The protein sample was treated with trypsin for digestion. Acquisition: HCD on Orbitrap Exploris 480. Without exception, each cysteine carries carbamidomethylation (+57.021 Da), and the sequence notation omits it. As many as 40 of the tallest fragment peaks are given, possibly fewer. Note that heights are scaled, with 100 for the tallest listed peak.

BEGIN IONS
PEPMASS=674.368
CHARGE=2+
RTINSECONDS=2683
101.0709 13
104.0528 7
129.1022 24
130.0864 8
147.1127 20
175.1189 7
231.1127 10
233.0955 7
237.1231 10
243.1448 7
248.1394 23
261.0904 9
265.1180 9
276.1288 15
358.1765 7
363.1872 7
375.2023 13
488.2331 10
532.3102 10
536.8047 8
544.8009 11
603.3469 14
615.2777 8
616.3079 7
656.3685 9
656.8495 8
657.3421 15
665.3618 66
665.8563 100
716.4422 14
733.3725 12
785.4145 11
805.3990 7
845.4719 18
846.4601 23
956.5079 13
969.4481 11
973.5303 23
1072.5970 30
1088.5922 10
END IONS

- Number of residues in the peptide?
  11 residues.

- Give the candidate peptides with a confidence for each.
  QFVQELAKQEK (confidence 99%)

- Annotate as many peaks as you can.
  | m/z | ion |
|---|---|
| 147.1127 | y1 |
| 532.3102 | y4 |
| 603.3469 | y5 |
| 845.4719 | y7 |
| 973.5303 | y8 |
| 536.8047 | y9++ |
| 375.2023 | b3 |
| 129.1022 | y1-H2O |
| 130.0864 | y1-NH3 |
| 956.5079 | y8-NH3 |
| 358.1765 | b3-NH3 |
| 615.2777 | b5-NH3 |
| 101.0709 | a1 |
| 248.1394 | a2 |
| 665.3618 | p-H2O++ |
| 665.8563 | p-NH3++ |
Likely interfering peptide: MENKIQELTDK, 2+, precursor 674.84. Ions: b2 261.0904, y3 363.1872, b5 616.3079, y6 733.3725, y7 846.4601, y9 1088.5922